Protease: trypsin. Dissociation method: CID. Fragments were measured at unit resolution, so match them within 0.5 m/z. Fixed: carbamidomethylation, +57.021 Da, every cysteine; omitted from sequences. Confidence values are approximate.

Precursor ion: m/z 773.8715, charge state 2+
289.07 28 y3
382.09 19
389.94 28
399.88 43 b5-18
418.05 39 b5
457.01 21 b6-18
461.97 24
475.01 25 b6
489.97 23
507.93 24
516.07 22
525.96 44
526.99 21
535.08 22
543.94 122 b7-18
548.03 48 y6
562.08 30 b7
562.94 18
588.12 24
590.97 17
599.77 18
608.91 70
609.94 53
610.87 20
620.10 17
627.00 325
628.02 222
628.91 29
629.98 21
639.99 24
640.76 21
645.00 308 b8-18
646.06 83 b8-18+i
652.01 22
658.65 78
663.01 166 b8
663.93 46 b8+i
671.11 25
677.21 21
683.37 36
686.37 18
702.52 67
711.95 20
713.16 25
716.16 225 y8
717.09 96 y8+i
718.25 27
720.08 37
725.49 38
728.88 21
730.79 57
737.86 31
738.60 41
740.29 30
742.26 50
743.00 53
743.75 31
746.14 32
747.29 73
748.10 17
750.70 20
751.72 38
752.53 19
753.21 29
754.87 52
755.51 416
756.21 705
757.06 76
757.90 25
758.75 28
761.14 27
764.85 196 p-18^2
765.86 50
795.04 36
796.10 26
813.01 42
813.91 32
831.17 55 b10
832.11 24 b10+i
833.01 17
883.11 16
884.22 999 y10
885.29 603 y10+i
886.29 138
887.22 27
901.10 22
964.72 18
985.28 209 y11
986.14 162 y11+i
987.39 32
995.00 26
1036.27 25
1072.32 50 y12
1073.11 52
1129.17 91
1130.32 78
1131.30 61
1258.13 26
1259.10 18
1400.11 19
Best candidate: GSSGEGSTPAPASATAAK 0.99
Chemical formula: C62H103N19O27
Monoisotopic mass: 1545.7271 Da
Bonds covered: 7 of 17
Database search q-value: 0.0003
Order not fixed by the main ion series: G1-E5, P9-A10, P11-A12, S13-T15, A16-K18